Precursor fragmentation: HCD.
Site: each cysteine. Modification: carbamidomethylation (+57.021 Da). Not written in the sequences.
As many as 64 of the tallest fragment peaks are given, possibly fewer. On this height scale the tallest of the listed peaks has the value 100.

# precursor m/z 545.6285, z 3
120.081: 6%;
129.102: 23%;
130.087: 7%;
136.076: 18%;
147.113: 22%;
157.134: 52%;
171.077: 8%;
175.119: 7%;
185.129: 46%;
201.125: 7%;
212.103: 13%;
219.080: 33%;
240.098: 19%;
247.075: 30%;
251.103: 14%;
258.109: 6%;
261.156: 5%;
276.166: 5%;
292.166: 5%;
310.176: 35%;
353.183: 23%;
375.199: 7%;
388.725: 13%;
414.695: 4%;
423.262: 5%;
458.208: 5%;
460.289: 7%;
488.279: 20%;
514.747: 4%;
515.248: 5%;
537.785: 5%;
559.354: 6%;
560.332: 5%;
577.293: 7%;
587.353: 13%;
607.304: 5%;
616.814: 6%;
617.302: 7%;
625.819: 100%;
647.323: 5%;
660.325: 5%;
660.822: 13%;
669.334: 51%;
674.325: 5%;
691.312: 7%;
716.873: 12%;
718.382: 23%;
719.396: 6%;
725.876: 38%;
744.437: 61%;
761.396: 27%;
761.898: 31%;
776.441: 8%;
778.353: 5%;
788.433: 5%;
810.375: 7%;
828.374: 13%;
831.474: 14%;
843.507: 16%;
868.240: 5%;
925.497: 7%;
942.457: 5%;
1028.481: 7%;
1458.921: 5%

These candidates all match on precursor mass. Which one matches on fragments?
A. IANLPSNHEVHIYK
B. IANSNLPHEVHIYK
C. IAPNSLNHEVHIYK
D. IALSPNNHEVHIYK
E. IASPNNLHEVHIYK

Candidate D: IALSPNNHEVHIYK. Looking at matched b and y ions, we get 8 for A, 8 for B, 8 for C, 11 for D and 8 for E.

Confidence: high
Annotated peaks: 147.113 is y1+ +K; 310.176 is y2+ +Y; 423.262 is y3+ +I; 788.433 is y6+ +EVH; 925.497 is y7+ +H; 577.293 is y9++ +NN; 625.819 is y10++ +P; 669.334 is y11++ +S; 725.876 is y12++ +L; 761.396 is y13++ +A; 185.129 is b2+ +IA; 129.102 is y1-H2O+; 130.087 is y1-NH3+; 292.166 is y2-H2O+; 616.814 is y10-H2O++; 617.302 is y10-NH3++; 660.325 is y11-H2O++; 660.822 is y11-NH3++; 716.873 is y12-H2O++; 157.134 is a2+; 201.125 is internal-LS; 212.103 is internal-PN; 136.076 is imm(Y); 761.898 is y13++ M+1